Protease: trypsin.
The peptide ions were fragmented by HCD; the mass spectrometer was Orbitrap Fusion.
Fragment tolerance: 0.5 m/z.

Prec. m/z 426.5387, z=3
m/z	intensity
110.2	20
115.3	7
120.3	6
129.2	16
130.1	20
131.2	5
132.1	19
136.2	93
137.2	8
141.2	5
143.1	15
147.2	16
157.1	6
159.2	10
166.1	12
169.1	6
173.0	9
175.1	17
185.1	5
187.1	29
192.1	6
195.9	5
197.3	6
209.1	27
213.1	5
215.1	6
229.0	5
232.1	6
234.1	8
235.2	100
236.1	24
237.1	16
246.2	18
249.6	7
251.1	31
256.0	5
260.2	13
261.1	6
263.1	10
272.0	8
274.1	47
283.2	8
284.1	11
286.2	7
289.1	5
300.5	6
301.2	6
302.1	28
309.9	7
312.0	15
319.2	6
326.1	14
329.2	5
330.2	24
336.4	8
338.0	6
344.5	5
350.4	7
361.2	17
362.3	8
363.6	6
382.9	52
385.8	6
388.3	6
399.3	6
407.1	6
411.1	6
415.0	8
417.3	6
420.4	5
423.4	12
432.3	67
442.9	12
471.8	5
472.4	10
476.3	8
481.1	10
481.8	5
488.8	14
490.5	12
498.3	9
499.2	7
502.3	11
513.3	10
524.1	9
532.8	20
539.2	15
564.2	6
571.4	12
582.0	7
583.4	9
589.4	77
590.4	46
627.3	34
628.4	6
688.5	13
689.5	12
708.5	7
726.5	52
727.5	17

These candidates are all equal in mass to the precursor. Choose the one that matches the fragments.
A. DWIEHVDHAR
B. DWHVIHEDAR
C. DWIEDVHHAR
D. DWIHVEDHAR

Option D, DWIHVEDHAR. Compare the matched b and y ions: 11 for A, 10 for B, 11 for C and 15 for D.

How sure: near certain
Fragment matches: y7^2+ = 432.3, y3 = 382.9, y6 = 726.5, a2 = 274.1, y5 = 627.3, b2 = 302.1, imm H = 110.2, y2 = 246.2, y1 = 175.1, y6 13C = 727.5, y8^2+ = 488.8, b2-H2O = 284.1, imm W = 159.2, y4 = 498.3, y5 13C = 628.4